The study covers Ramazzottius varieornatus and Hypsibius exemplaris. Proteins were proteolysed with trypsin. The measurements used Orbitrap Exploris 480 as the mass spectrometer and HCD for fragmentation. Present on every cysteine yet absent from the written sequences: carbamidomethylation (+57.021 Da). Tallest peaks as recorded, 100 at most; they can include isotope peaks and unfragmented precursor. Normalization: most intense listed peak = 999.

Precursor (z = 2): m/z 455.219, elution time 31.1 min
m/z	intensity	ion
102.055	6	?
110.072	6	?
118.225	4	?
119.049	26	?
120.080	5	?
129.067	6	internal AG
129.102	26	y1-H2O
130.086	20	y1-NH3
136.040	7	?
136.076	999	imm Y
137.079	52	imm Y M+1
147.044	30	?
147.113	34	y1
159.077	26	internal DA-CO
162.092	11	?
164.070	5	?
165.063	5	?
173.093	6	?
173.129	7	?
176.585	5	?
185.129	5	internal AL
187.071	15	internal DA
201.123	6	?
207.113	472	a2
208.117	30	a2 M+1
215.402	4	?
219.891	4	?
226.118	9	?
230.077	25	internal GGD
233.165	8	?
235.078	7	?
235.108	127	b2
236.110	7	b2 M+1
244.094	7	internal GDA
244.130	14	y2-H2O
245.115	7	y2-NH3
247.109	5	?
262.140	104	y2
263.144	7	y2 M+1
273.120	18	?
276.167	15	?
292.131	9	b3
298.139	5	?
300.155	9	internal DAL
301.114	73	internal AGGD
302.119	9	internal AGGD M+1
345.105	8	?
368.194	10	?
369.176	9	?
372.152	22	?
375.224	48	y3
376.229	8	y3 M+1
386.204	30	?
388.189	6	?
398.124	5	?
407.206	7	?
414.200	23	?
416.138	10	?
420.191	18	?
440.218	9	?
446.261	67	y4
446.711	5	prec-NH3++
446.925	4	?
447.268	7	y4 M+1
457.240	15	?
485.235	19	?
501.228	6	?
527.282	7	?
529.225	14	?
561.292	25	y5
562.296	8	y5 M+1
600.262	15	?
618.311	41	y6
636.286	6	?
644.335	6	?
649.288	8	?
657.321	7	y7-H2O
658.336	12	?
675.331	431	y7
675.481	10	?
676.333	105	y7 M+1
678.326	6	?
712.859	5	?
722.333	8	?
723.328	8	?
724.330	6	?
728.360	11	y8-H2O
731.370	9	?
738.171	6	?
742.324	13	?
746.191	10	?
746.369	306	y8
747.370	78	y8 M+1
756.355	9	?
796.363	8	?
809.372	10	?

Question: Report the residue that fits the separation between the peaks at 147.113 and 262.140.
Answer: The peaks are 115.027 apart, matching aspartate (D) with residue mass 115.027.

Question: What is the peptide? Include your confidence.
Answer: YAGGDALDK
ID confidence: 99%

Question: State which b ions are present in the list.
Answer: b2 and b3.

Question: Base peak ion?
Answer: m/z: 136.076 | Ion: imm Y | Description: the immonium ion of tyrosine

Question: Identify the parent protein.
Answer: Tardigrade-unique protein with predicted mitochondria targeting peptide 2 (ATPM2, A0A0E4AW71, Ramazzottius varieornatus), residues 140 to 148; it is shared, with other genes numbering 1.